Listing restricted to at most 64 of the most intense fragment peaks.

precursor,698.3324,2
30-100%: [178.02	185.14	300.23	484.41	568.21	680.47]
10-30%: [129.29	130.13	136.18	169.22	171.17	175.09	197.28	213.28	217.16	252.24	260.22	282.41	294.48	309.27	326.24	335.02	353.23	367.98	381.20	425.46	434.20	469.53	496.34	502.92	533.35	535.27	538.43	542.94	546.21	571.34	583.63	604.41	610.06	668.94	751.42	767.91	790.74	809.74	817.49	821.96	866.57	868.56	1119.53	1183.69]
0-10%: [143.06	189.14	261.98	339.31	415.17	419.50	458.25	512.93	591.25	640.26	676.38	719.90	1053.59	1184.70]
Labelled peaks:
- y1 +R, 175.09
- y4 +PNM[Oxidation], 533.35
- y5 +A, 604.41
- y6 +F, 751.42
- y7 +D, 866.57
- y8(2+) +T, 484.41
- y10 +SE, 1183.69
- b2 +VL, 213.28
- b3 +S, 300.23
- a2, 185.14
- y10 isotope, 1184.70
Leading candidate: VLSETDFAPNM[Oxidation]R (prob. 99%)
PTMs: oxidation on M11 | Elemental formula: C59H94N16O21S | Theoretical neutral mass: 1394.6500 Da | Precursor mass error: +0.2 ppm | Intensity explained: 32% | Bond coverage: 8 of 11 | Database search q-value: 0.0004 | Source protein: V-type ATP synthase subunit C (atpC, Q9RWH0) | Species: Deinococcus radiodurans | Neutral mass: 1394.650 Da

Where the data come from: Cleavage enzyme: trypsin. Method used for fragmentation: HCD. Fragments were measured at unit resolution, so match them within 0.5 m/z.